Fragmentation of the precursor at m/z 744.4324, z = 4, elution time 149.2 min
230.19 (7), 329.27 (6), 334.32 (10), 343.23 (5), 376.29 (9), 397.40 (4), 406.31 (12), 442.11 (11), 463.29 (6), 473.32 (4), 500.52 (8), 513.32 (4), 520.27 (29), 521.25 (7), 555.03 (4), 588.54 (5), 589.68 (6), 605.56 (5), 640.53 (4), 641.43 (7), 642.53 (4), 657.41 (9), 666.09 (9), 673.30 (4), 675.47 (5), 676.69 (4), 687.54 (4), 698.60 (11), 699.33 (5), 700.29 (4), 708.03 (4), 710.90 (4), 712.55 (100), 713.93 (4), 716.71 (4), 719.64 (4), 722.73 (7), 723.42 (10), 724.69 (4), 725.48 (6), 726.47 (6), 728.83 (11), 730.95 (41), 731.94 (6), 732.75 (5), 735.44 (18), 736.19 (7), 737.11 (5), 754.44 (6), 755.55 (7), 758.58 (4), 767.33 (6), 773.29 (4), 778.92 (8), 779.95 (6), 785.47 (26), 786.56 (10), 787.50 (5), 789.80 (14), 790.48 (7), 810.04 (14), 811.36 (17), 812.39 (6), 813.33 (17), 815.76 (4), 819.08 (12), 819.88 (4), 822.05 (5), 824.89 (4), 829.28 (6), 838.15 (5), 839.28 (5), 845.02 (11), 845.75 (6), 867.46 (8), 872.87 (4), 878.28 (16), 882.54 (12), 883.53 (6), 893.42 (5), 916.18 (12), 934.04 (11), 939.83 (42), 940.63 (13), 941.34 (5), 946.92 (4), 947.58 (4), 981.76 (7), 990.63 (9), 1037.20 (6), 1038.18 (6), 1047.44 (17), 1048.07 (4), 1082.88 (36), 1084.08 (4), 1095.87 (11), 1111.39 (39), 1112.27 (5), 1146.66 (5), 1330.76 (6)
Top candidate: [TMT6plex]-LVAQGSPPLK[TMT6plex]EWQSLAGPHGSK[TMT6plex] (99%)
Mods: a TMT 6/10/11-plex tag on the N-terminus, a TMT 6/10/11-plex tag on K10 and a TMT 6/10/11-plex tag on K22
Calculated mass: 2973.7009 Da
Intensity explained: 37%
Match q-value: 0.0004
Taxon: Rattus norvegicus
Measured neutral mass: 2973.700 Da
What each peak is: 343.23 -> b1, 376.29 -> y1, 406.31 -> y6++, 463.29 -> y2, 513.32 -> b3, 520.27 -> y3, 521.25 -> y3 isotope, 641.43 -> b4, 657.41 -> y4, 666.09 -> y14+++, 730.95 -> y16+++, 778.92 -> y18+++, 785.47 -> b6, 786.56 -> b6 isotope, 789.80 -> b11++, 811.36 -> y6, 812.39 -> y6 isotope, 878.28 -> y21+++, 882.54 -> y7 or b7, 990.63 -> b14++, 1047.44 -> y15++ or b15++, 1082.88 -> b16++, 1095.87 -> y16++, 1111.39 -> b17++

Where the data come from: This sample is of Rattus norvegicus origin. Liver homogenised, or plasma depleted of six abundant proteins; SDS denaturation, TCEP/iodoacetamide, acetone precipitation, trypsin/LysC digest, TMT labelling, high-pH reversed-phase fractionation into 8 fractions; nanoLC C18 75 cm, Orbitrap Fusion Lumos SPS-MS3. Sample details: strain: Han Wistar (RjHan:WI); time: 12 weeks on diet; diet: CDAA and CSAA animals mixed in one TMT plex. Digestion was done with trypsin. MS2 spectra: CID, acquired on Orbitrap Fusion Lumos. The fragment scans are low resolution (about ±0.5 m/z).